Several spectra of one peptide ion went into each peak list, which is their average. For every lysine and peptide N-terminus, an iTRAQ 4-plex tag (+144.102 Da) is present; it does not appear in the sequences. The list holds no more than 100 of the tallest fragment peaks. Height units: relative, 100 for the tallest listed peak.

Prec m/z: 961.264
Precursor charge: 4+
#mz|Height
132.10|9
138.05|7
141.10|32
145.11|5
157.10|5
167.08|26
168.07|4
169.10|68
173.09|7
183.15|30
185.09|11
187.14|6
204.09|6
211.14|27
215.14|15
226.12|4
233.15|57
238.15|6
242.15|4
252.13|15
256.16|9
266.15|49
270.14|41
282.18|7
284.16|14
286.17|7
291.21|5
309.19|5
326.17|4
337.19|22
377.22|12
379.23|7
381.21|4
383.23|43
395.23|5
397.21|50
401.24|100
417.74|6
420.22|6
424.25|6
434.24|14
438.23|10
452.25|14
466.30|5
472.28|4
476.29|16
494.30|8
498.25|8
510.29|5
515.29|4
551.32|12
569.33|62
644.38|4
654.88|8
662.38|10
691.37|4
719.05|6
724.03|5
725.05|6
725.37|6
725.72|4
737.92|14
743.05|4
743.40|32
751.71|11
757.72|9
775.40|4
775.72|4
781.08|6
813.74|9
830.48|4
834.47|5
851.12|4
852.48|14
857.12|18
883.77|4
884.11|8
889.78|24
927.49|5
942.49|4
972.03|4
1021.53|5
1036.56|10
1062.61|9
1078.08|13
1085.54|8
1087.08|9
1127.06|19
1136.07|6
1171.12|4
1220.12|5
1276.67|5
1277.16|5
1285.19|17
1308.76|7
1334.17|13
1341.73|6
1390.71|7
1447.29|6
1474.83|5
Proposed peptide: LEQLDHRKPS(+79.97)PTQAAETPALDLPLPSVPAPATL
How sure: about even
Not ruled out: LEQLDHRKPSPT(+79.97)QAAETPALDLPLPSVPAPATL (less likely); LEQLDHRKPSPTQAAET(+79.97)PALDLPLPSVPAPATL (less likely)
These differ only in where the modification sits.
Source protein: Negative elongation factor B (Nelfb, Q8C4Y3); Position in protein: 548-580; Protein's organism: Mus musculus
Marked peaks, taking the likeliest candidate: 132.10 (y1), 141.10 (int PA-CO), 145.11 (tag ion), 157.10 (int PS-CO), 167.08 (int PS-H2O), 169.10 (int PA), 173.09 (int AT), 183.15 (int LP-CO), 185.09 (int PS), 211.14 (int LP), 215.14 (y2-H2O), 233.15 (y2), 242.15 (int QL), 252.13 (int TPA-H2O), 266.15 (int PAP), 270.14 (int TPA), 282.18 (int PAL), 284.16 (int PSV), 286.17 (y3-H2O), 326.17 (int DLP), 337.19 (int PAPA), 381.21 (int PSVP), 383.23 (y4-H2O), 395.23 (int PLPS), 397.21 (int PALD), 401.24 (y4), 438.23 (int PAPAT), 452.25 (int PSVPA), 472.28 (y5), 494.30 (int PLPSV), 510.29 (int PALDL), 515.29 (b3), 551.32 (y6-H2O), 569.33 (y6), 654.88 (b8^2), 724.03 (b16^3), 737.92 (b10-H3PO4^2), 743.40 (b5), 757.72 (b17^3), 813.74 (b19^3), 834.47 (y9-H2O), 852.48 (y9), 889.78 (b21^3), 972.03 (b15-H3PO4^2), 1036.56 (b7), 1062.61 (y11), 1085.54 (b16^2), 1087.08 (b17-H3PO4^2), 1127.06 (b17-H2O^2), 1136.07 (b17^2), 1171.12 (b19-H3PO4^2), 1220.12 (b19^2), 1285.19 (b21-H3PO4^2), 1308.76 (b8), 1334.17 (b21^2), 1341.73 (b22-H3PO4^2), 1390.71 (b22^2), 1474.83 (y15)

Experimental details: The sample was prepared from Mus musculus. The fragmentation method was HCD.